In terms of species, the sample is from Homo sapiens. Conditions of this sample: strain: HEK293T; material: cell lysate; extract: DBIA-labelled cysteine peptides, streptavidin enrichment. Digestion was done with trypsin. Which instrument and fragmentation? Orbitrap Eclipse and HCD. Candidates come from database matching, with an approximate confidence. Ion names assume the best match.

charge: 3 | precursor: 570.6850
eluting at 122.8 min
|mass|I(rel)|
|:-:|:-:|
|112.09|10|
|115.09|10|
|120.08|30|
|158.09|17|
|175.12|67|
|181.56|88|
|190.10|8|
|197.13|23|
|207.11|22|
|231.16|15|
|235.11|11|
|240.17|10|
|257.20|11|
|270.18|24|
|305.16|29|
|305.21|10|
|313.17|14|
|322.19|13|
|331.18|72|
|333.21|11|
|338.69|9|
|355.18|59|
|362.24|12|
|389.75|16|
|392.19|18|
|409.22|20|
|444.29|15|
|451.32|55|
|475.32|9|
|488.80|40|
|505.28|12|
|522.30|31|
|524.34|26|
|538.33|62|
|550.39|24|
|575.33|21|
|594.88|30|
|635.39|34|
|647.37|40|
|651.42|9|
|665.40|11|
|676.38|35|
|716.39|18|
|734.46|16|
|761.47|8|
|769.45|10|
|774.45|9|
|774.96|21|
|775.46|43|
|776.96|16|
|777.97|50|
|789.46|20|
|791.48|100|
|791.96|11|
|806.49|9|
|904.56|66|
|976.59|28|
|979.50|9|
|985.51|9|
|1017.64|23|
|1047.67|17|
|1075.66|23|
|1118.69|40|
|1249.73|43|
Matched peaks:
- 175.12: y1
- 322.19: y2
- 409.22: y3
- 522.30: y4
- 635.39: y5
- 734.46: y6
- 791.48: y7
- 904.56: y8
- 1017.64: y9
- 1118.69: y10
- 1249.73: y11
- 231.16: b1²⁺
- 806.49: b4
- 976.59: b6
- 488.80: b6²⁺
- 1075.66: b7
- 538.33: b7²⁺
- 594.88: b8²⁺
- 651.42: b9²⁺
- 158.09: y1-NH3
- 305.16: y2-NH3
- 392.19: y3-NH3
- 505.28: y4-NH3
- 774.45: y7-NH3
- 575.33: b2-NH3
- 676.38: b3-NH3
- 338.69: b3-NH3²⁺
- 789.46: b4-NH3
- 1047.67: a7
- 207.11: internal-SF-CO
- 235.11: internal-SF
- 270.18: internal-IGV
- 112.09: R-NH3 immonium
- 120.08: F immonium
- 305.21: tag ion
Putative peptide: (tmtpro)-RMTIIGVILSFR
Estimated confidence: 99%
Chemical formula: C72[13C]7H137N19[15N]2O18S
Calculated monoisotopic mass: 1709.0347 Da
Error: -0.9 ppm
Explained intensity: 58%